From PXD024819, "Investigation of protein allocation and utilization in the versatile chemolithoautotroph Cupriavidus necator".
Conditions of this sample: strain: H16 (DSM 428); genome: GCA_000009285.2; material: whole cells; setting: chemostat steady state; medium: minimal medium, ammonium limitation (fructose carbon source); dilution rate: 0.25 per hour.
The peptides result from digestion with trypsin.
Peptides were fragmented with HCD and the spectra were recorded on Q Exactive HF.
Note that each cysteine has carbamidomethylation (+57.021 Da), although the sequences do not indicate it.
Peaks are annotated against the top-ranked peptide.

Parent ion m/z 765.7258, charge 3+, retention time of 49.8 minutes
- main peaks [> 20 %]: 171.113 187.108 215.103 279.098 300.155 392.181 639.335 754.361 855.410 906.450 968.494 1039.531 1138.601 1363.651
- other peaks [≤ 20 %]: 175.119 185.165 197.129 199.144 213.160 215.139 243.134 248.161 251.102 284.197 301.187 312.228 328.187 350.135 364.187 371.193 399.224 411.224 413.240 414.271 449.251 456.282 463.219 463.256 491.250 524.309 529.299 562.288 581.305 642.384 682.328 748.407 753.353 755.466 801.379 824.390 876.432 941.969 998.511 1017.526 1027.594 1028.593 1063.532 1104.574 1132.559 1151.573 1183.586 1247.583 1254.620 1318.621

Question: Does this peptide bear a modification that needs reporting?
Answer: Yes, namely deamidation on N11.

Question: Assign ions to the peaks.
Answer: [(175.119, "y1"), (581.305, "y5"), (753.353, "y7"), (824.390, "y8"), (1151.573, "y11"), (1363.651, "y13"), (682.328, "y13 2+"), (801.379, "y15 2+"), (906.450, "y17 2+"), (941.969, "y18 2+"), (998.511, "y19 2+"), (171.113, "b2"), (300.155, "b3"), (413.240, "b4"), (284.197, "int(LVA)"), (328.187, "int(DLV)"), (399.224, "int(DLVA)"), (411.224, "int(ELAP)"), (449.251, "int(PITH)")]

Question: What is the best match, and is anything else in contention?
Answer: GLELAPITHPN[Deamidated]DLVAGDTASFR (0.98)

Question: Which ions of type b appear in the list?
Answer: b2, b3 and b4.

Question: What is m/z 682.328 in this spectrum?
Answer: At m/z 682.328 the ion is y13 2+, which denotes the last 13 residues (PNDLVAGDTASFR), charge 2+.